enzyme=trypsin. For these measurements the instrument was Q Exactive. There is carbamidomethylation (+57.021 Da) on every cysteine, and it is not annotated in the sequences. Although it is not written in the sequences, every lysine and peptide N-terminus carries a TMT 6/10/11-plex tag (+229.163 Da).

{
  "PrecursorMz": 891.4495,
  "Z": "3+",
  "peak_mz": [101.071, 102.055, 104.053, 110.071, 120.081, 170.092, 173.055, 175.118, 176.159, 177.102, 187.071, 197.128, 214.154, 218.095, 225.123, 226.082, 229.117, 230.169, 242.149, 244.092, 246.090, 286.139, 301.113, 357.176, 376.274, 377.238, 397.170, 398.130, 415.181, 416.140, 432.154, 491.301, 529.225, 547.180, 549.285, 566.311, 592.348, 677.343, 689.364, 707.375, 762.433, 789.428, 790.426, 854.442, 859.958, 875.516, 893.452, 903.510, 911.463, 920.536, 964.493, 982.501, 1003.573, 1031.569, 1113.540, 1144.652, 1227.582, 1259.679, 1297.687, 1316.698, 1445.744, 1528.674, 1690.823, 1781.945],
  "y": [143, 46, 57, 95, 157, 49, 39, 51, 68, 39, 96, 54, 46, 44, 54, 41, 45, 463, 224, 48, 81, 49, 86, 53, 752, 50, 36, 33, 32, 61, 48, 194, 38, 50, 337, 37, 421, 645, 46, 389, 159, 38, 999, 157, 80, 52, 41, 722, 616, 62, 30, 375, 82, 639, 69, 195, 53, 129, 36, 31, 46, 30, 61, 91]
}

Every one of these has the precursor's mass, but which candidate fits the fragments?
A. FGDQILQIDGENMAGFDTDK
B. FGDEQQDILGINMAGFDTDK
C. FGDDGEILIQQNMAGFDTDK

Select A (FGDQILQIDGENMAGFDTDK). Count the b and y ions that match: 21 for A, 13 for B and 13 for C.

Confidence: very high
Assignments:
790.426,b5
376.274,y1
903.510,b6
677.343,b4
1031.569,b7
911.463,y6
230.169,cleaved tag
592.348,y3
707.375,y4
982.501,y7
549.285,b3
242.149,internal-QI
1144.652,b8
491.301,y2
762.433,a5
854.442,y5
120.081,imm. F
101.071,imm. Q
1259.679,b9
187.071,internal-GE
301.113,internal-GDQ
1003.573,a7
246.090,internal-NM
1113.540,y8
1690.823,b13
416.140,internal-DGEN
104.053,imm. M
357.176,internal-DQI
1227.582,y9
875.516,a6
377.238,b1
286.139,internal-IDG
244.092,internal-DQ
432.154,internal-GENM
214.154,internal-QI-28
1445.744,b11
689.364,y4-18
102.055,imm. E
229.117,internal-ID
218.095,internal-NM-28
893.452,y6-18
173.055,internal-GD
415.181,internal-IDGE
1316.698,b10
964.493,y7-18
1528.674,y12